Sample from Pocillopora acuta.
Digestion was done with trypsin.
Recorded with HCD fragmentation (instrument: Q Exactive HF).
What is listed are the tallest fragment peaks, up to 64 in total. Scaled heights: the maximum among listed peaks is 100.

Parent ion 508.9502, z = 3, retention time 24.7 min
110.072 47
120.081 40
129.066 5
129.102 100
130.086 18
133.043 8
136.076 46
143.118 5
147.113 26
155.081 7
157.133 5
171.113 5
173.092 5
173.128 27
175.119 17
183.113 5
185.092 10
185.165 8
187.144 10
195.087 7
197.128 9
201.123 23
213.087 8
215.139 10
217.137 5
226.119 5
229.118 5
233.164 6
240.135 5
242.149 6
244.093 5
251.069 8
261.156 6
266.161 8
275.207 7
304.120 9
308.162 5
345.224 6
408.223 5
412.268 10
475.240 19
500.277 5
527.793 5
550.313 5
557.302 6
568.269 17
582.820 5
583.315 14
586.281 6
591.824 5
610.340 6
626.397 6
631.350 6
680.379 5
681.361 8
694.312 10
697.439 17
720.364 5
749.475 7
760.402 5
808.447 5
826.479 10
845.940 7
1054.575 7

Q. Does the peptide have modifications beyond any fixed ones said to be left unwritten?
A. No, none.

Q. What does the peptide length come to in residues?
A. 13 amino acid residues.

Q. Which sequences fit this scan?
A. QTIQDLEATIHKK
ID confidence: 0.99

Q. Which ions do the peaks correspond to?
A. y1 (147.113), y2 (275.207), y3 (412.268), y5 (626.397), y6 (697.439), y7 (826.479), y9 (1054.575), y9^2 (527.793), y10^2 (591.824), b5 (586.281), y1-18 (129.102), y1-17 (130.086), y10-18^2 (582.820), y10-17^2 (583.315), b2-17 (213.087), b5-18 (568.269), b6-18 (681.361), immonium H (110.072)

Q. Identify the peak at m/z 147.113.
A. m/z 147.113 is due to y1, that is, the last residue (K), charge 1+.